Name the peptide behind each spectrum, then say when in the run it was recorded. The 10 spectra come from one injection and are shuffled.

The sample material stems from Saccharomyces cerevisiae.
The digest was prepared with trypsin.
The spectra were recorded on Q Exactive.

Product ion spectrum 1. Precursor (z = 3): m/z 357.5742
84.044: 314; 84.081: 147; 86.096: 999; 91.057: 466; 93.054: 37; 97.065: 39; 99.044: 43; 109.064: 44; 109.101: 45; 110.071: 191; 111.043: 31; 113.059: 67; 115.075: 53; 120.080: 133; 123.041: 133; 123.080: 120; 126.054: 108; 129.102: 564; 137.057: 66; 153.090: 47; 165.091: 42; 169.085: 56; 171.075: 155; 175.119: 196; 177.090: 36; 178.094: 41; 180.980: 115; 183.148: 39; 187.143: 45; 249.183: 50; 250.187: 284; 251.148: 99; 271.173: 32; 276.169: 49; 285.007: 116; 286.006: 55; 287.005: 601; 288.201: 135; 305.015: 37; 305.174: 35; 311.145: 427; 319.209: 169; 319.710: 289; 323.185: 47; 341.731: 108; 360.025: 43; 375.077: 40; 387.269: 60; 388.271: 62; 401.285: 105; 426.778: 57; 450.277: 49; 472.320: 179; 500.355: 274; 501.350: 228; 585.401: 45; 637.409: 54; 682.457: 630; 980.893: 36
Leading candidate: IFKPLAILR
P(correct): 0.99
Other contenders: n/a
Interpreted peaks: {"84.081": "immonium K-NH3", "86.096": "immonium L/I", "120.080": "immonium F", "175.119": "y1", "271.173": "y2-NH3", "288.201": "y2", "341.731": "y6(2+)", "401.285": "y3", "472.320": "y4", "585.401": "y5", "682.457": "y6"}
RT (min): 119.8

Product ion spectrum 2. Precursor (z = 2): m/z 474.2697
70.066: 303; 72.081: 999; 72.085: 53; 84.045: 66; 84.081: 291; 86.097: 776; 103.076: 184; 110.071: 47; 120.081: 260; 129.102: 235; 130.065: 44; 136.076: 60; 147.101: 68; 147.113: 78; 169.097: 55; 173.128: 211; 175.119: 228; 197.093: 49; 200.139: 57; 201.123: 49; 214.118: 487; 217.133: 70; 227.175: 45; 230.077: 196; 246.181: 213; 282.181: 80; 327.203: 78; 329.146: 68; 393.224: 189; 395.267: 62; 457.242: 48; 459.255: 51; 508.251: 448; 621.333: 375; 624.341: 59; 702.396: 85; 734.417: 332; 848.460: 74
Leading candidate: VNLIDFAR
P(correct): 0.99
Other contenders: n/a
Interpreted peaks: {"72.081": "immonium V", "86.097": "immonium L/I", "120.081": "immonium F", "175.119": "y1", "197.093": "b2-NH3", "214.118": "b2", "227.175": "int(LI)", "327.203": "b3", "393.224": "y3", "508.251": "y4", "621.333": "y5", "734.417": "y6", "848.460": "y7"}
RT (min): 115.2

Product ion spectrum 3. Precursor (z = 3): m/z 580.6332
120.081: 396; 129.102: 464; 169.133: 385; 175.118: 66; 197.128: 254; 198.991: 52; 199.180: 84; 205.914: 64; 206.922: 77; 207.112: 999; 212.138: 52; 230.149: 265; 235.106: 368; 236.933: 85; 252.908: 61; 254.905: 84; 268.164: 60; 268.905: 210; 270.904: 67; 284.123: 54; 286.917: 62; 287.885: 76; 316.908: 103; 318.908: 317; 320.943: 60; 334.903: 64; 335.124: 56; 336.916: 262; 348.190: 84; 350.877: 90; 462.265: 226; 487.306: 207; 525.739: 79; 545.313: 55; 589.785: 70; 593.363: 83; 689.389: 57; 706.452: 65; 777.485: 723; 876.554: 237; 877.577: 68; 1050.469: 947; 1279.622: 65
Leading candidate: SFLITKPC[Methylthio]DNLSSLR
P(correct): 0.99
Other contenders: n/a
Interpreted peaks: {"120.081": "immonium F", "175.118": "y1", "207.112": "a2", "212.138": "int(TK-H2O)", "230.149": "int(TK)", "235.106": "b2", "348.190": "b3", "462.265": "y4", "525.739": "y9(2+)", "589.785": "y10(2+)", "689.389": "y6", "1050.469": "y9", "1279.622": "y11"}
RT (min): 137.0

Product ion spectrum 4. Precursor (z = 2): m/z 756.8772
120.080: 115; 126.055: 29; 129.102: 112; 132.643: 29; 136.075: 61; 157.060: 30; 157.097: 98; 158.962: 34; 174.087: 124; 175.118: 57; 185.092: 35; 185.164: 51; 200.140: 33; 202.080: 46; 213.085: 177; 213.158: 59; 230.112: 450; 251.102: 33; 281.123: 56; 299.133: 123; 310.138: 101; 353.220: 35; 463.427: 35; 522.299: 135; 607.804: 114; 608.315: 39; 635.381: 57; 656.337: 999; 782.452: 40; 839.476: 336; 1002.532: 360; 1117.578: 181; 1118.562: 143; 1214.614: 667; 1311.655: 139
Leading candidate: NSPPDYGFILFSR
P(correct): 0.99
Other contenders: n/a
Interpreted peaks: {"120.080": "immonium F", "136.075": "immonium Y", "157.097": "int(SP-CO)", "174.087": "a2", "175.118": "y1", "185.092": "int(SP)", "202.080": "b2", "213.085": "int(PD)", "281.123": "b3-H2O", "299.133": "b3", "310.138": "int(PPD)", "522.299": "y4", "607.804": "y10(2+)", "635.381": "y5", "656.337": "y11(2+)", "782.452": "y6", "839.476": "y7", "1002.532": "y8", "1214.614": "y10", "1311.655": "y11"}
RT (min): 150.8

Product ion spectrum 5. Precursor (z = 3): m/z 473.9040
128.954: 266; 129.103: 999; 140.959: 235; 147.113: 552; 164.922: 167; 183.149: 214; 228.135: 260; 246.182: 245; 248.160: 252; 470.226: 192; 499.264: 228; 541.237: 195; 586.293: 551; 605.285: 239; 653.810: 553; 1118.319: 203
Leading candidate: LPKEDNHSHNTK
P(correct): 0.99
Other contenders: n/a
Interpreted peaks: {"129.103": "y1-H2O", "147.113": "y1", "183.149": "a2", "248.160": "y2", "470.226": "int(PKED)", "499.264": "y4", "541.237": "y9(2+)", "586.293": "y5", "605.285": "y10(2+)", "653.810": "y11(2+)"}
RT (min): 17.9

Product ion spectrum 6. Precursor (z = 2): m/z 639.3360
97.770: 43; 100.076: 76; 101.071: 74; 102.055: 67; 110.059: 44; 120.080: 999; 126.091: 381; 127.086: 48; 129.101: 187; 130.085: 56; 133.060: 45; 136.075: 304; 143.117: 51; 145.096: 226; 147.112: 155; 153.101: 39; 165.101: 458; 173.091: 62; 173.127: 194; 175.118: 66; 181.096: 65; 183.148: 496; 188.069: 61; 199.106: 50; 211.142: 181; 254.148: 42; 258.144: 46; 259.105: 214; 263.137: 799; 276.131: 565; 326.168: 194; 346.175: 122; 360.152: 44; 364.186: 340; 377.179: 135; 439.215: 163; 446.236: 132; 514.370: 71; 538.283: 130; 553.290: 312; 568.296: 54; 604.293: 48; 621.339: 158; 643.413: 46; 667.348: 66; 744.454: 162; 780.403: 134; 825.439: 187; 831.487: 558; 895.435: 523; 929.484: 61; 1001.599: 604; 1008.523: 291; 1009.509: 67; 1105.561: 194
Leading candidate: ATPLDLEVYEK
P(correct): 0.99
Other contenders: n/a
Interpreted peaks: {"102.055": "immonium E", "129.101": "y1-H2O", "130.085": "y1-NH3", "136.075": "immonium Y", "145.096": "a2", "147.112": "y1", "173.091": "b2", "258.144": "y2-H2O", "326.168": "int(PLD)", "439.215": "y3", "538.283": "y4", "553.290": "y9(2+)", "568.296": "int(PLDLE)", "780.403": "y6", "895.435": "y7", "1008.523": "y8", "1105.561": "y9"}
RT (min): 106.3

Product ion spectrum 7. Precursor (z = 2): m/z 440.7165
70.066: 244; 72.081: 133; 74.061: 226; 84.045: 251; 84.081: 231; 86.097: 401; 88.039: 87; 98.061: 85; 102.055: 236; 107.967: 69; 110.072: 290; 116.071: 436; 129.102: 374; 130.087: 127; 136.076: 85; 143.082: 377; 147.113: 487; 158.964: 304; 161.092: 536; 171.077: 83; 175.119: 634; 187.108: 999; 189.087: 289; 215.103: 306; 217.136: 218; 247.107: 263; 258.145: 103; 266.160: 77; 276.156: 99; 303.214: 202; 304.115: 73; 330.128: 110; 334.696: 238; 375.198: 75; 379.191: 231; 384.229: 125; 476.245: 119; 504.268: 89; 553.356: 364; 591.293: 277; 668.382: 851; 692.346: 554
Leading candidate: STTSDIEK
P(correct): 0.99
Other contenders: n/a
Interpreted peaks: {"74.061": "immonium T", "84.045": "immonium E-H2O", "84.081": "immonium K-NH3", "86.097": "immonium L/I", "88.039": "immonium D", "102.055": "immonium E", "129.102": "y1-H2O", "130.087": "y1-NH3", "147.113": "y1", "161.092": "a2", "171.077": "b2-H2O", "189.087": "b2", "258.145": "y2-H2O", "276.156": "y2", "304.115": "int(TSD)", "504.268": "y4", "591.293": "y5", "692.346": "y6"}
RT (min): 26.9

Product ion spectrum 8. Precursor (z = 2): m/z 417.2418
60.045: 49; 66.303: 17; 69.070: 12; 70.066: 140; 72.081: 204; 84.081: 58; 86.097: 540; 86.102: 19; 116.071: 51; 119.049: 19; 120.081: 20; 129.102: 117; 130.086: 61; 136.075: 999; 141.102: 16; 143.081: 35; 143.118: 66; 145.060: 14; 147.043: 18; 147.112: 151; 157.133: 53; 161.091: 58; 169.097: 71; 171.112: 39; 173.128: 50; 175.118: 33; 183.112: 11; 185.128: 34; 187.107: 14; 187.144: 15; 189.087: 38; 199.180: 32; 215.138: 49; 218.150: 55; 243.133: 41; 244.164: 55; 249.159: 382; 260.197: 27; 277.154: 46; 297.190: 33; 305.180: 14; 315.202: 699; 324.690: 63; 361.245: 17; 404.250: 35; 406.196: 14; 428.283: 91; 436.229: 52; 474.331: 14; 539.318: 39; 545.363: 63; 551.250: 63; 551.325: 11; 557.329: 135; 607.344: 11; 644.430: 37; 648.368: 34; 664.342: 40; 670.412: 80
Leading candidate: YLEIPAK
P(correct): 0.99
Other contenders: n/a
Interpreted peaks: {"70.066": "immonium P", "84.081": "immonium K-NH3", "86.097": "immonium L/I", "129.102": "y1-H2O", "130.086": "y1-NH3", "136.075": "immonium Y", "141.102": "int(PA-CO)", "147.112": "y1", "169.097": "int(PA)", "215.138": "int(LE-CO)", "218.150": "y2", "243.133": "int(LE)", "249.159": "a2", "277.154": "b2", "297.190": "y3-H2O", "315.202": "y3", "406.196": "b3", "428.283": "y4", "539.318": "y5-H2O", "557.329": "y5", "670.412": "y6"}
RT (min): 71.1

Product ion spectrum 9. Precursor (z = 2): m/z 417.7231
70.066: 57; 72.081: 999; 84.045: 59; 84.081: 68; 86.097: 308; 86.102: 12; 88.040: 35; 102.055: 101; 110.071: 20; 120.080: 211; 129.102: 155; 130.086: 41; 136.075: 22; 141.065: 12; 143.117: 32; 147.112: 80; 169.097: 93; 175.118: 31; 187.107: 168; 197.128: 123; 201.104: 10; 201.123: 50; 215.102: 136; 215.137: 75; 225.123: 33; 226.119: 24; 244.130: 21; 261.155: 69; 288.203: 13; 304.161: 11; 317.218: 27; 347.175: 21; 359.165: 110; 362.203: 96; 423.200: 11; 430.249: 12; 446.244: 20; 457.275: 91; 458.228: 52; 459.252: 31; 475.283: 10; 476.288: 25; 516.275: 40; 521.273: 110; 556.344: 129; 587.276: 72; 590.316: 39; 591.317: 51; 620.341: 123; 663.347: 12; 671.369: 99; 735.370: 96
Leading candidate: VDVGM[Oxidation]GIK
P(correct): 0.99
Other contenders: n/a
Interpreted peaks: {"72.081": "immonium V", "84.081": "immonium K-NH3", "86.097": "immonium L/I", "88.040": "immonium D", "129.102": "y1-H2O", "130.086": "y1-NH3", "147.112": "y1", "187.107": "a2", "215.102": "b2", "317.218": "y3", "446.244": "y4-H2O", "457.275": "y5-CH4SO", "521.273": "y5", "556.344": "y6-CH4SO", "620.341": "y6", "671.369": "y7-CH4SO", "735.370": "y7"}
Probable co-eluting peptide: RSDVEFGPTNK/3 at m/z 417.21, with y2 261.155, b3 359.165, y3 362.203, y4 459.252, y5 516.275, b5 587.276, y6 663.347
RT (min): 47.5

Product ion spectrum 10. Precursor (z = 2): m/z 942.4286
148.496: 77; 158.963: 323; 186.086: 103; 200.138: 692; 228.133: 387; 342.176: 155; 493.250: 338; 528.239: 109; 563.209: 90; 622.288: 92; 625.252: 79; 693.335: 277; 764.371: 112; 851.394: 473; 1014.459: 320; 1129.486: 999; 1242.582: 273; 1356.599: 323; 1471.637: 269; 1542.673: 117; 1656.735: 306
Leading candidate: NINADNIDYSAAEGFNR
P(correct): 0.99
Other contenders: n/a
Interpreted peaks: {"186.086": "int(NA)", "200.138": "a2", "228.133": "b2", "342.176": "b3", "493.250": "y4", "528.239": "b5", "622.288": "y5", "625.252": "b6-NH3", "693.335": "y6", "764.371": "y7", "851.394": "y8", "1014.459": "y9", "1129.486": "y10", "1242.582": "y11", "1356.599": "y12", "1471.637": "y13", "1542.673": "y14"}
RT (min): 99.8